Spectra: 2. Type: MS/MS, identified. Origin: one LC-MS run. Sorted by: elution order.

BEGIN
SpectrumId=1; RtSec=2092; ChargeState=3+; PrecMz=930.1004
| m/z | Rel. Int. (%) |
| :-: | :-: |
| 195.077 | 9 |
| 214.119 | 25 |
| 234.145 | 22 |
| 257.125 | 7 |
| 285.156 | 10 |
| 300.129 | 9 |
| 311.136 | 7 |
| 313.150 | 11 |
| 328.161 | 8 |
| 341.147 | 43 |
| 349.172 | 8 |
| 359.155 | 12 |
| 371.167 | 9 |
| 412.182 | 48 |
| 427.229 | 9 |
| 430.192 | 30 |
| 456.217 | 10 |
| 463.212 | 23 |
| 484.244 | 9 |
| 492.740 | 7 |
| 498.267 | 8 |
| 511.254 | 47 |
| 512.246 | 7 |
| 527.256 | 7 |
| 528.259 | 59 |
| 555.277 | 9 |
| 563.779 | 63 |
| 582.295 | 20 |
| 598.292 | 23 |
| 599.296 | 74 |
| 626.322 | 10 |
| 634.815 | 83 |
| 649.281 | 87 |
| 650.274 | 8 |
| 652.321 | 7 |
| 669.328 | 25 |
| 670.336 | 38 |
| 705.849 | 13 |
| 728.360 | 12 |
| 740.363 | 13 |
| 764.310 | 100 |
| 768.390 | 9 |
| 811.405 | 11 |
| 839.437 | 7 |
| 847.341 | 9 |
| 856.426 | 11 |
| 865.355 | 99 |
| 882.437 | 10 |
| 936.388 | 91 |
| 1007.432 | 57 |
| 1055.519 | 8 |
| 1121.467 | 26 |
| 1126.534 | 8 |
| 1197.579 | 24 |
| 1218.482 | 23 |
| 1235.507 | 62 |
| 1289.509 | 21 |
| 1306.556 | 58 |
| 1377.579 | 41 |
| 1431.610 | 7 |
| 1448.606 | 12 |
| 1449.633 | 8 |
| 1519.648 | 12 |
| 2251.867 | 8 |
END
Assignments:
234.145  y_2
349.172  y_3
463.212  y_4
649.281  y_6
764.310  y_7
865.355  y_8
936.388  y_9
1007.432  y_10
1121.467  y_11
1235.507  y_12
1306.556  y_13
1377.579  y_14
1448.606  y_15
1519.648  y_16
359.155  b_4
430.192  b_5
728.360  b_8
856.426  b_9
1055.519  b_11
1126.534  b_12
1197.579  b_13
847.341  y_8-H2O
1218.482  y_12-NH3
1289.509  y_13-NH3
1431.610  y_15-NH3
341.147  b_4-H2O
412.182  b_5-H2O
511.254  b_6-H2O
582.295  b_7-H2O
214.119  int AAA
257.125  int QQ
285.156  int AAAA
300.129  int ANN
328.161  int AQQ
371.167  int AANN
427.229  int VAQQ
456.217  int AQQQ
Assignment: ETGAAVAQQQAAAAAAAANNAATN[Deamidated]GENDSK isolated at M+1
Posterior probability: 90%
Competing matches: none close
Calculated monoisotopic mass: 2786.2703 Da

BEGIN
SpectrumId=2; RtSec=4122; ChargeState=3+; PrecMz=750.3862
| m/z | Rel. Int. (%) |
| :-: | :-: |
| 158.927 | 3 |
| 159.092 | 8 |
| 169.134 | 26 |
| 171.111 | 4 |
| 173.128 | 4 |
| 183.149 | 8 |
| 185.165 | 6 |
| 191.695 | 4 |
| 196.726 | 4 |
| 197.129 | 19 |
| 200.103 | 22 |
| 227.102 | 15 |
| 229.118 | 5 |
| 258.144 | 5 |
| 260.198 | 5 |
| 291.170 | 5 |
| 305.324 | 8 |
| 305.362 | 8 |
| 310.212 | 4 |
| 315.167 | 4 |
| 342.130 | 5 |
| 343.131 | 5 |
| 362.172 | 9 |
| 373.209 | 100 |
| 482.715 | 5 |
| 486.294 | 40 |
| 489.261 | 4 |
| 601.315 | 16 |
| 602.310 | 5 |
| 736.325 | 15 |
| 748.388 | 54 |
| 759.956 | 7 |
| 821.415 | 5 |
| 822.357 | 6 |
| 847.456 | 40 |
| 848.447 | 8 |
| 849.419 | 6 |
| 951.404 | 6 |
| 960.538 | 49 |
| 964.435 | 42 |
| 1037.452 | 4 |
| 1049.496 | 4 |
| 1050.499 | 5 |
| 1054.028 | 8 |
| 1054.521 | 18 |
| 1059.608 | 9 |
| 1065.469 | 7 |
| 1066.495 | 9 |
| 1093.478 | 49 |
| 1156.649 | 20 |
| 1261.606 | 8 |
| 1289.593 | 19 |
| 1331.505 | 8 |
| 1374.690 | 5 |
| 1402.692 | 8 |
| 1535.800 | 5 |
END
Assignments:
373.209  y_3
486.294  y_4
601.315  y_5
748.388  y_6
847.456  y_7
960.538  y_8
1059.608  y_9
1156.649  y_10
1054.028  y_19++
200.103  b_3
736.325  b_8
849.419  b_9
964.435  b_10
1093.478  b_11
1289.593  b_13
1402.692  b_14
258.144  y_2-H2O
821.415  a_9
1261.606  a_13
1374.690  a_14
169.134  int PV-CO
197.129  int PV
227.102  int EP
229.118  int ID
310.212  int PVL
315.167  int SVQ
342.130  int DEP
362.172  int VFD
1054.521  y_19++ isotope
Assignment: AAGAESVQIDEPVLVFDLPEK, carrying a sodium ion in place of a proton (+21.982 Da) at an undetermined site
Posterior probability: 90%
Competing matches: none close

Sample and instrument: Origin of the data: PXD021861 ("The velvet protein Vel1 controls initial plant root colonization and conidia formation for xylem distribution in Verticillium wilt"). The sample comes from Verticillium dahliae JR2. Experimental condition: strain: JR2; material: vegetative mycelium; medium: potato dextrose medium; time: 72 h growth; extract: GFP-Trap affinity pull-down eluate. The protease here was trypsin. Fragment spectra were generated by HCD and measured on Q Exactive HF.